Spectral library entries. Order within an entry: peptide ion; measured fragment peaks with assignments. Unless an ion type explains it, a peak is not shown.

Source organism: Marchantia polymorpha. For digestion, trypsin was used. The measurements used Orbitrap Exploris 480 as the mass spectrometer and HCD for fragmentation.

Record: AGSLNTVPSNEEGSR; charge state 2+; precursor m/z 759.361
1) mz 173.128 abund 0.020 internal-SL-CO
2) mz 175.119 abund 0.028 y1
3) mz 183.113 abund 0.011 internal-SL-H2O
4) mz 198.087 abund 0.037 b3-H2O
5) mz 201.123 abund 0.016 internal-SL
6) mz 216.098 abund 0.089 b3
7) mz 228.134 abund 0.017 internal-LN
8) mz 297.155 abund 0.031 internal-SLN-H2O
9) mz 301.187 abund 0.029 a4
10) mz 311.171 abund 0.045 b4-H2O
11) mz 315.165 abund 0.024 internal-SLN
12) mz 319.172 abund 0.032 y3
13) mz 329.182 abund 0.028 b4
14) mz 398.203 abund 0.030 internal-VPSN
15) mz 426.197 abund 0.011 b5-NH3
16) mz 438.195 abund 0.013 y8++
17) mz 443.223 abund 0.016 b5
18) mz 448.214 abund 0.028 y4
19) mz 526.260 abund 0.042 b6-H2O
20) mz 527.247 abund 0.016 b6-NH3
21) mz 544.273 abund 0.013 b6
22) mz 577.255 abund 0.011 y5
23) mz 625.328 abund 0.034 b7-H2O
24) mz 626.319 abund 0.018 b7-NH3
25) mz 691.298 abund 0.013 y6
26) mz 778.331 abund 0.032 y7
27) mz 857.374 abund 0.038 y8-H2O
28) mz 858.360 abund 0.051 y8-NH3
29) mz 875.384 abund 1.000 y8
30) mz 974.453 abund 0.114 y9
31) mz 1057.484 abund 0.011 y10-H2O
32) mz 1075.499 abund 0.107 y10
33) mz 1171.534 abund 0.016 y11-H2O
34) mz 1172.521 abund 0.036 y11-NH3
35) mz 1189.541 abund 0.115 y11
Conf.: near certain, 99%

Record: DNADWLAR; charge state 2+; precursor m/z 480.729
1) mz 158.092 abund 0.091 y1-NH3
2) mz 159.091 abund 0.299 immonium W
3) mz 175.119 abund 0.389 y1
4) mz 185.129 abund 0.021 internal-LA
5) mz 186.087 abund 0.024 internal-NA
6) mz 202.082 abund 0.146 a2
7) mz 212.066 abund 0.108 b2-H2O
8) mz 213.050 abund 0.164 b2-NH3
9) mz 229.129 abund 0.067 y2-NH3
10) mz 230.077 abund 0.611 b2
11) mz 246.156 abund 0.285 y2
12) mz 264.649 abund 0.019 y4-NH3++
13) mz 272.173 abund 0.060 internal-WL-CO
14) mz 273.119 abund 0.020 a3
15) mz 273.163 abund 0.022 y4++
16) mz 284.087 abund 0.118 b3-NH3
17) mz 300.170 abund 0.032 internal-WL
18) mz 301.115 abund 0.059 b3
19) mz 302.113 abund 0.064 internal-DW
20) mz 342.215 abund 0.066 y3-NH3
21) mz 359.239 abund 0.403 y3
22) mz 373.151 abund 0.031 internal-ADW
23) mz 399.113 abund 0.067 b4-NH3
24) mz 415.196 abund 0.029 internal-DWL
25) mz 528.293 abund 0.029 y4-NH3
26) mz 545.318 abund 1.000 y4
27) mz 585.193 abund 0.018 b5-NH3
28) mz 643.323 abund 0.018 y5-NH3
29) mz 660.345 abund 0.523 y5
30) mz 731.382 abund 0.481 y6
31) mz 828.398 abund 0.032 y7-NH3
Conf.: near certain, 99%

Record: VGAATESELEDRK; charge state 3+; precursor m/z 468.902
1) mz 129.066 abund 0.279 internal-GA
2) mz 129.102 abund 0.229 a2
3) mz 130.086 abund 0.029 y1-NH3
4) mz 143.081 abund 0.083 internal-AA
5) mz 145.097 abund 0.094 internal-AT-CO
6) mz 147.113 abund 0.052 y1
7) mz 152.110 abund 0.028 y2++
8) mz 155.081 abund 0.251 internal-AT-H2O
9) mz 157.097 abund 0.483 b2
10) mz 173.092 abund 0.131 internal-AT
11) mz 189.087 abund 0.029 internal-ES-CO
12) mz 199.071 abund 0.032 internal-ES-H2O
13) mz 200.103 abund 0.227 internal-GAA
14) mz 203.102 abund 0.170 internal-TE-CO
15) mz 213.086 abund 0.072 internal-TE-H2O
16) mz 217.081 abund 0.074 internal-ES
17) mz 226.118 abund 0.063 internal-AAT-H2O
18) mz 228.134 abund 0.127 b3
19) mz 231.097 abund 0.175 internal-TE
20) mz 244.129 abund 0.043 internal-AAT
21) mz 284.124 abund 0.080 internal-ATE-H2O
22) mz 286.188 abund 0.023 y2-NH3
23) mz 300.119 abund 0.025 internal-TES-H2O
24) mz 301.150 abund 0.117 internal-GAAT
25) mz 302.134 abund 0.025 internal-ATE
26) mz 303.213 abund 0.285 y2
27) mz 318.129 abund 0.037 internal-TES
28) mz 330.686 abund 0.048 y5++
29) mz 386.203 abund 0.029 y6-H2O++
30) mz 395.209 abund 0.028 y6++
31) mz 401.213 abund 0.022 y3-NH3
32) mz 418.240 abund 0.216 y3
33) mz 438.724 abund 0.094 y7++
34) mz 494.240 abund 0.129 y8-H2O++
35) mz 503.245 abund 0.091 y8++
36) mz 529.271 abund 0.045 y4-H2O
37) mz 544.764 abund 0.058 y9-H2O++
38) mz 547.282 abund 0.333 y4
39) mz 553.768 abund 0.283 y9++
40) mz 580.281 abund 0.104 y10-H2O++
41) mz 589.288 abund 0.203 y10++
42) mz 615.802 abund 0.023 y11-H2O++
43) mz 616.301 abund 0.024 y11-H2O++ isotope
44) mz 624.805 abund 0.062 y11++
45) mz 642.352 abund 0.024 y5-H2O
46) mz 644.312 abund 0.063 y12-H2O++
47) mz 653.317 abund 0.203 y12++
48) mz 660.366 abund 0.444 y5
49) mz 771.400 abund 0.052 y6-H2O
50) mz 789.408 abund 0.301 y6
51) mz 876.440 abund 1.000 y7
52) mz 1005.482 abund 0.481 y8
53) mz 1088.519 abund 0.042 y9-H2O
54) mz 1106.531 abund 0.280 y9
55) mz 1177.562 abund 0.098 y10
Conf.: near certain, 99%